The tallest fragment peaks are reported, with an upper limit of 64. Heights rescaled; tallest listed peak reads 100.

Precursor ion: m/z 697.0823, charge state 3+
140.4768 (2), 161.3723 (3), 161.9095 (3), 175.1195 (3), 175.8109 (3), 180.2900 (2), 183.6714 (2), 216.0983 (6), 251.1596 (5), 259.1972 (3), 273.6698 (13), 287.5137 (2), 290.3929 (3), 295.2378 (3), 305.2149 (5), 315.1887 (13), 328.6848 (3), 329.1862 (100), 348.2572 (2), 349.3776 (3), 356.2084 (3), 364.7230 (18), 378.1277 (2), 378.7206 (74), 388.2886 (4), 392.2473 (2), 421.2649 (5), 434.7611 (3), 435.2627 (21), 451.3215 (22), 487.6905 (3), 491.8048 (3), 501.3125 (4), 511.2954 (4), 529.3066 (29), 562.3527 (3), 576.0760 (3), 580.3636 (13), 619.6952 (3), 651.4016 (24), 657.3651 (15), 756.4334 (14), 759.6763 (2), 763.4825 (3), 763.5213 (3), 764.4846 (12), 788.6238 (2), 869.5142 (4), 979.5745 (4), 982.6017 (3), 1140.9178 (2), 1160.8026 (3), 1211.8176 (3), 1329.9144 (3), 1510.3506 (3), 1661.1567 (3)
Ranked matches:
- [TMTpro]-SHQVLLQSQLAEK[TMTpro]	99%
Modified residues: a TMTpro tag on the N-terminus and a TMTpro tag on K13
Calculated monoisotopic mass: 2088.2188 Da
Precursor error: +3.0 ppm
Explained intensity: 73%
Backbone bonds with an ion: 11 of 12
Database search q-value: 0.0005
Source protein: General vesicular transport factor p115 (Uso1, P41542)
Protein positions: 744-756
Measured neutral mass: 2088.225 Da
Labelled peaks: b3++ at 329.1862, b4++ at 378.7206, b2+ at 529.3066, y3+ at 651.4016, y1+ at 451.3215, b5++ at 435.2627, b3+ at 657.3651, b4+ at 756.4334, y2+ at 580.3636, y4+ at 764.4846, QS internal at 216.0983, cleaved tag at 305.2149, b5+ at 869.5142, a2+ at 501.3125, y6+ at 979.5745, b2-H2O+ at 511.2954, y2-H2O+ at 562.3527, b6++ at 491.8048, b6+ at 982.6017, b1+ at 392.2473

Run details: The specimen is from Rattus norvegicus. Sample details: material: whole brain. Digestion: trypsin. Run on Orbitrap Fusion, fragmented with HCD.